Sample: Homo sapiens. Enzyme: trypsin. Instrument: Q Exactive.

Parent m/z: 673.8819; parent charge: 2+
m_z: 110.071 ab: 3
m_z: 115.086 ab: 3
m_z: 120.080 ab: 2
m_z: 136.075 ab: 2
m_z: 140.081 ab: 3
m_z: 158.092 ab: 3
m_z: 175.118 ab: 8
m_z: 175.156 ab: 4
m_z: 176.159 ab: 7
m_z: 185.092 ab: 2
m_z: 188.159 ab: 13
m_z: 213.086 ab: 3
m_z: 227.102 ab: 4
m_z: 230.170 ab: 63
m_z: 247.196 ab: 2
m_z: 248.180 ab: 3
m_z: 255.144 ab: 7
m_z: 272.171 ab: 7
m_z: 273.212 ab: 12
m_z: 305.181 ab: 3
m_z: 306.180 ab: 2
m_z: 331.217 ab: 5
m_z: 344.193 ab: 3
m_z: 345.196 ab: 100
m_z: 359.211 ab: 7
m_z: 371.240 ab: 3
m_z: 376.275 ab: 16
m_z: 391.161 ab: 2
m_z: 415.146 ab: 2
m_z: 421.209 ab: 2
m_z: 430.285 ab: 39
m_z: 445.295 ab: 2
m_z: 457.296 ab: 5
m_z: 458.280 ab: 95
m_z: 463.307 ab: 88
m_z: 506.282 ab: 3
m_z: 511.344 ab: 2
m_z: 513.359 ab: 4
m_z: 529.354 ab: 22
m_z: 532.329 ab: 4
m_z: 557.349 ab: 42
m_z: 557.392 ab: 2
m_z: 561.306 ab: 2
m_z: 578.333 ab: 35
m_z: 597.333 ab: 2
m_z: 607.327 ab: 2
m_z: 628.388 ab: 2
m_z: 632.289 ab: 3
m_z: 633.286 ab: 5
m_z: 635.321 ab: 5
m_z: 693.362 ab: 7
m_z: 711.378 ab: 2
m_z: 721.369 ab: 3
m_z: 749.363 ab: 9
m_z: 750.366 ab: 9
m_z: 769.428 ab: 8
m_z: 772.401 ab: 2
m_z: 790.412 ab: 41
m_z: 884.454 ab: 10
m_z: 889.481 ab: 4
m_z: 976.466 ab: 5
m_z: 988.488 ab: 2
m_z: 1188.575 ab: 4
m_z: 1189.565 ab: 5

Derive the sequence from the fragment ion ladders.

The uncharged mass of the precursor at m/z 673.8819 (2+) is 1345.749 Da.

The y series is read from the C-terminus and starts from water plus a proton (19.018):
y1 376.275: +357.257 = K(+229.16)
y2 463.307: +87.032 = S
y3 578.333: +115.026 = maybe D
y4 693.362: +115.029 = D
y5 790.412: +97.050 = P
y6 889.481: +99.069 = V
Final y -> MH+: 457.28 = possibly D + L/I, or E + V, or M + P, after taking off the terminal +229.16 (order not shown)

b series, reading in from the N-terminus, initial value a proton (1.007):
b1 345.196: +344.189 = D with the terminal +229.16
b2 458.280: +113.084 = L/I
b3 557.349: +99.069 = V
b5 769.428: +212.079 = possibly D + P (order not shown)
b6 884.454: +115.026 = maybe D
Whole peptide (MH+, less water) minus the last b ion: 444.29 = possibly K(+229.16) + S (order not shown)

What the steps support is (tmt)-DLVPD{115.026}SK(tmt); they leave the rest open. L stands for leucine or isoleucine, which have the same mass.

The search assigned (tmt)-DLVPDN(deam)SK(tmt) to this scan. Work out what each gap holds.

N(deam) weighs 115.027, for the gap of 115.026.
Calculated mass 1345.749 Da; observed 1345.749 Da.

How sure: 0.99
Labelled peaks:
- internal PD-CO, 185.09
- internal PD, 213.09
- cleaved tag, 230.17
- b1, 345.20
- y1, 376.28
- internal PDN(deam)S, 415.15
- a2, 430.29
- y2-H2O, 445.30
- b2, 458.28
- y2, 463.31
- a3, 529.35
- b3, 557.35
- y3-NH3, 561.31
- y3, 578.33
- y4, 693.36
- b5, 769.43
- y5-H2O, 772.40
- y5, 790.41
- b6, 884.45
- y6, 889.48